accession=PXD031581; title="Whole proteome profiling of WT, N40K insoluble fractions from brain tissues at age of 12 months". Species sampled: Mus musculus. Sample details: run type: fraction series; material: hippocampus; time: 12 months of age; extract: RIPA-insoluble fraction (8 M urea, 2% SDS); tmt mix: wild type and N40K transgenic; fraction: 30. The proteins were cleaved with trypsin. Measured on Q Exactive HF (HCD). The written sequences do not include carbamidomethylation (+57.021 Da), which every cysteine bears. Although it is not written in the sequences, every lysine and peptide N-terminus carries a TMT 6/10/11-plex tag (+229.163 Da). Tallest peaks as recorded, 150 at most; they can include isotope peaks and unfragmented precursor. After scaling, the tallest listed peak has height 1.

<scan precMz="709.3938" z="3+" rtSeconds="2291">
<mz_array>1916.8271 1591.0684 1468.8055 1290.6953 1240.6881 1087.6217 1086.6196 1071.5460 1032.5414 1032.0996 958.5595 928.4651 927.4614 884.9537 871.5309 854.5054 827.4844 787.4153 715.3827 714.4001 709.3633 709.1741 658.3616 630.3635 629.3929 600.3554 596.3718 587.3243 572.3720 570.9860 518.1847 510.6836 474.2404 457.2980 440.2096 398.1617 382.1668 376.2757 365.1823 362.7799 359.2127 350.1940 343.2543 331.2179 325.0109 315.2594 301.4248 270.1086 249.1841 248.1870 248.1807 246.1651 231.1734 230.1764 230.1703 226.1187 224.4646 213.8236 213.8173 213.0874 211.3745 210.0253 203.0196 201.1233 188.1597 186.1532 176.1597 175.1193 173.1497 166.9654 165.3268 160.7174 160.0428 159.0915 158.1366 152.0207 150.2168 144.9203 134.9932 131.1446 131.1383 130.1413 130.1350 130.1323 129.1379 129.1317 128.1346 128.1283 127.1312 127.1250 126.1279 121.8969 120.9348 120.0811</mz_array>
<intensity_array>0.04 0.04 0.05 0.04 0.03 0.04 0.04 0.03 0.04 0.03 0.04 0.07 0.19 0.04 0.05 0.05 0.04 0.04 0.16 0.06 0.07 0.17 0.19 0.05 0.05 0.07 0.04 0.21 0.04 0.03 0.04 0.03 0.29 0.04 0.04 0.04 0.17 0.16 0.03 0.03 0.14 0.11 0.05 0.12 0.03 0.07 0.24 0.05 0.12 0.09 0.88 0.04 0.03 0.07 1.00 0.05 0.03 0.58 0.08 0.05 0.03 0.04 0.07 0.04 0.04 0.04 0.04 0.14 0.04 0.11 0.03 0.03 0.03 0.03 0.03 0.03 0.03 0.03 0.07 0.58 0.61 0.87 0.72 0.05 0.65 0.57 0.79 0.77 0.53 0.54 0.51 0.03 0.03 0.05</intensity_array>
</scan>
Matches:
  EDLAGPDIGASPQGGRK	confident
Modified residues: only the fixed ones; Molecular formula: C85[13C]8H154N24[15N]2O30; Calculated mass: 2125.1533 Da; Precursor mass error: +2.9 ppm; Explained intensity: 69%; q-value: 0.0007; Protein match: Ras-specific guanine nucleotide-releasing factor RalGPS2 (Ralgps2, Q9ERD6); Location: 298-314; Organism: Mus musculus; Measured neutral mass: 2125.160 Da; Order not fixed by the main ion series: P6-D7, G9-A10, P12-R16
Fragment matches:
* 126.1279 = tag reporter
* 127.1250 = tag reporter
* 127.1312 = tag reporter
* 128.1283 = tag reporter
* 128.1346 = tag reporter
* 129.1317 = tag reporter
* 129.1379 = tag reporter
* 130.1323 = tag reporter
* 130.1350 = tag reporter
* 130.1413 = tag reporter
* 131.1383 = tag reporter
* 131.1446 = tag reporter
* 226.1187 = int(AGP)
* 230.1703 = whole tag
* 231.1734 = whole tag M+1
* 270.1086 = int(GPD)
* 331.2179 = a_1
* 359.2127 = b_1
* 376.2757 = y_1
* 474.2404 = b_2
* 572.3720 = y_3-NH3
* 587.3243 = b_3
* 600.3554 = y_10 2+
* 629.3929 = y_4-NH3
* 630.3635 = a_4
* 658.3616 = b_4
* 715.3827 = b_5
* 854.5054 = y_6-NH3
* 871.5309 = y_6
* 927.4614 = b_7
* 928.4651 = b_7 M+1
* 958.5595 = y_7
* 1086.6196 = y_9
* 1087.6217 = y_9 M+1
* 1468.8055 = y_13